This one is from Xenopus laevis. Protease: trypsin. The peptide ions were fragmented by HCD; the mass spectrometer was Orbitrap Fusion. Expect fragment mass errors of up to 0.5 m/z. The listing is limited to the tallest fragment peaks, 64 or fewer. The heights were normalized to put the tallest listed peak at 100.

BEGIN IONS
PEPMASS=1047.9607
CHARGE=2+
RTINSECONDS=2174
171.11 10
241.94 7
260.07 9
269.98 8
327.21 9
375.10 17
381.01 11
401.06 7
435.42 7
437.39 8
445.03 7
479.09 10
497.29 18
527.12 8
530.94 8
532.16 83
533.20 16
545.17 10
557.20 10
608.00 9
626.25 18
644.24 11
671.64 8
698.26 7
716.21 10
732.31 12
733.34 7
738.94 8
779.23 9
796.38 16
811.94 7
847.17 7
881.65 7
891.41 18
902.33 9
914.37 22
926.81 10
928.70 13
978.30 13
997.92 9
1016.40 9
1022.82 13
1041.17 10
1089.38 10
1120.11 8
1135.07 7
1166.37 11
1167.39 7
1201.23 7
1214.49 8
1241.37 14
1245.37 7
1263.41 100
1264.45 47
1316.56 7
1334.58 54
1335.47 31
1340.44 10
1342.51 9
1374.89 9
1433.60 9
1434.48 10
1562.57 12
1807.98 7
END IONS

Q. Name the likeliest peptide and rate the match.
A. STVGSTEVAPSTEDSDPMER
Estimated probability: 0.99

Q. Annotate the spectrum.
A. b2-H2O 171.11, a3 260.07, b3-H2O 269.98, b4-H2O 327.21, y4 532.16, b6 533.20, b7-H2O 644.24, y6-H2O 716.21, y8 978.30, b11 1016.40, y10 1166.37, y10 isotope 1167.39, y11-H2O 1245.37, y11 1263.41, y11 isotope 1264.45, y12-H2O 1316.56, y12 1334.58, y12 isotope 1335.47, y13 1433.60, y13 isotope 1434.48, y14 1562.57

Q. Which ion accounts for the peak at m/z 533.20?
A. m/z 533.20 is due to b6, that is, the first 6 residues (STVGST), charge 1+.

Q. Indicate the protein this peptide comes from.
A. Vasodilator-stimulated phosphoprotein (vasp.L, Q6GQB0), residues 333 to 352; the same sequence is also encoded elsewhere (other genes: 1).

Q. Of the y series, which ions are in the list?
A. y4, y8, y10, y11, y12, y13 and y14.